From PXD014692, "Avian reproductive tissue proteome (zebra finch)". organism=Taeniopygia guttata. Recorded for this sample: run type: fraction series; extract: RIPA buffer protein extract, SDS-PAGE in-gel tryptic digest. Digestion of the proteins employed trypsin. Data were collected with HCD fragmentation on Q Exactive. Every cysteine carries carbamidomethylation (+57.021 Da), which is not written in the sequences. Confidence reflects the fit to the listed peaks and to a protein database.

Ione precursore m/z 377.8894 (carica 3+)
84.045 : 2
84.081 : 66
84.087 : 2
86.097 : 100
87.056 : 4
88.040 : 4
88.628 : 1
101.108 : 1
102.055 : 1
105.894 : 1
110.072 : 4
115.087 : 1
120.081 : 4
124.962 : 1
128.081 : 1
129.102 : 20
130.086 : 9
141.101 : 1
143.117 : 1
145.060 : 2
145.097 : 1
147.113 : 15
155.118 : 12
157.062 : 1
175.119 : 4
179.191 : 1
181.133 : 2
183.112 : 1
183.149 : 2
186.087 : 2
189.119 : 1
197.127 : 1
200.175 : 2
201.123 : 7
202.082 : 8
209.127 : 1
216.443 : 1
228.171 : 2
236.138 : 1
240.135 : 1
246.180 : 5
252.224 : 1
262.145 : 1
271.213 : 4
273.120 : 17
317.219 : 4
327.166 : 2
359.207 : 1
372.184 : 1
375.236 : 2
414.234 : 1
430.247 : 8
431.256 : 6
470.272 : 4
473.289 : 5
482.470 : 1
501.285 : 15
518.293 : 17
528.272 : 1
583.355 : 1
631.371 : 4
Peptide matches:
1) KVMAALSNAVK (confidence 0.99)
Mods: none | Monoisotopic mass: 1130.6482 Da | Precursor mass error: -1.6 ppm | Protein match: Hemoglobin alpha, subunit D (HBAD, A0A674HCY7) | Position in protein: 61-71 | Protein's organism: Taeniopygia guttata | Observed mass: 1130.646 Da | Order not shown by the fragments: K1-V2
Peak assignments: {"y(1)": 147.113, "y(2)": 246.180, "y(3)": 317.219, "y(4)": 431.256, "y(5)": 518.293, "y(6)": 631.371, "b(2)": 228.171, "b(3)": 359.207, "b(4)": 430.247, "b(5)": 501.285, "y(1)-H2O": 129.102, "y(1)-NH3": 130.086, "y(4)-NH3": 414.234, "a(1)": 101.108, "a(2)": 200.175, "a(5)": 473.289, "internal LS-H2O": 183.112, "internal NA": 186.087, "internal LS": 201.123, "internal SN": 202.082, "internal SNA": 273.120, "internal SNAV": 372.184, "imm. K-NH3": 84.081, "imm. L/I": 86.097, "imm. N": 87.056}